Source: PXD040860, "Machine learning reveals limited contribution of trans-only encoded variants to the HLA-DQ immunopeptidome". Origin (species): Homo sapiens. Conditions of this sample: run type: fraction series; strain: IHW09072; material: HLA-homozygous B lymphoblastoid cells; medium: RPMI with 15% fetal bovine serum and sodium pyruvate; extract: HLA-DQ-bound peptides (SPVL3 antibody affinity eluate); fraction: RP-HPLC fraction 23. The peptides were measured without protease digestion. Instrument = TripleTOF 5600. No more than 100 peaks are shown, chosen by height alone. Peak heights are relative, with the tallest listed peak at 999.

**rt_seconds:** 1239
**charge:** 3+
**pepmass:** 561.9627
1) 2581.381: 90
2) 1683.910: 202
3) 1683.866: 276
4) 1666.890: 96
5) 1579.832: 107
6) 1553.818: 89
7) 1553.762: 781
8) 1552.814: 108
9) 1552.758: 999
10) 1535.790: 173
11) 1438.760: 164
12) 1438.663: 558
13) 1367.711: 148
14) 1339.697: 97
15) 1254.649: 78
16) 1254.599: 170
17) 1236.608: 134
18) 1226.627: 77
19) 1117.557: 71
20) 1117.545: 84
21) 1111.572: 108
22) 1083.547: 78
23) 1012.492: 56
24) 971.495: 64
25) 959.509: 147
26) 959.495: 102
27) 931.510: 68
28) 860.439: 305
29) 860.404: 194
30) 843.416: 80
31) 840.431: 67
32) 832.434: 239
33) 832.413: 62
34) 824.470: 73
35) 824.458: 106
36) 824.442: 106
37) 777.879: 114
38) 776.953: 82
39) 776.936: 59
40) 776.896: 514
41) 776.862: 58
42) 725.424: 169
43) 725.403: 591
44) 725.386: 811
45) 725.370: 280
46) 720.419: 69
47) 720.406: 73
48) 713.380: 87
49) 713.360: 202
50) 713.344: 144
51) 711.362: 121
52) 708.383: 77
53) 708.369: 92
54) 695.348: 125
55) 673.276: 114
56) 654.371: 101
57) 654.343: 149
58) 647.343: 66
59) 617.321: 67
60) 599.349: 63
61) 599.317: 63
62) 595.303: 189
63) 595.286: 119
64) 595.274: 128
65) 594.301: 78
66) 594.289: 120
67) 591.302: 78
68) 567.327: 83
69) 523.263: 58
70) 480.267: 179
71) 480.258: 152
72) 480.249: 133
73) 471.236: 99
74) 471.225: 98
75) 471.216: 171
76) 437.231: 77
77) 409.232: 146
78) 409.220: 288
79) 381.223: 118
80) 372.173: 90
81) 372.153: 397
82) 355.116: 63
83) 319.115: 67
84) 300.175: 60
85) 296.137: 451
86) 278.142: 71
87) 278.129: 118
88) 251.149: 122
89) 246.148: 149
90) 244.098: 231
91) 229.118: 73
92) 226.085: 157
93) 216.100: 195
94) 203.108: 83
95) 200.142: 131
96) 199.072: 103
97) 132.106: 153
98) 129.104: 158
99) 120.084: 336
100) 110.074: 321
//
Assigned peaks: y2 at 246.148; y5 at 567.327; y6 at 654.371; y7 at 725.386; y8 at 824.458; b2 at 244.098; b3 at 372.153; b4 at 471.216; b5 at 599.317; b6 at 713.360; b7 at 860.439; b8 at 959.495; b8++ at 480.249; b10 at 1117.557; b11 at 1254.599; b12 at 1367.711; b13 at 1438.760; b14 at 1552.814; b14++ at 776.896; y2-NH3 at 229.118; y7-NH3 at 708.369; b2-H2O at 226.085; b6-H2O at 695.348; b7-NH3 at 843.416; b11-H2O at 1236.608; b13-NH3++ at 711.362; b14-NH3 at 1535.790; a2 at 216.100; a7 at 832.434; a11 at 1226.627; ASH internal at 296.137; ASHI internal at 409.220; H immonium at 110.074; F immonium at 120.084; b14 M+1 at 1553.818
Candidates:
1. NEQVKNFVASHIANI | 99%
Mods: none
Monoisotopic mass: 1682.8740 Da
Mass error: -4.6 ppm
Explained intensity: 42%
Cleavages seen: 13 of 14
From protein: Apolipoprotein B-100 (APOB, P04114)
Residues: 586-600
Precursor neutral mass: 1682.866 Da
Residues whose order the peaks leave open: N1-E2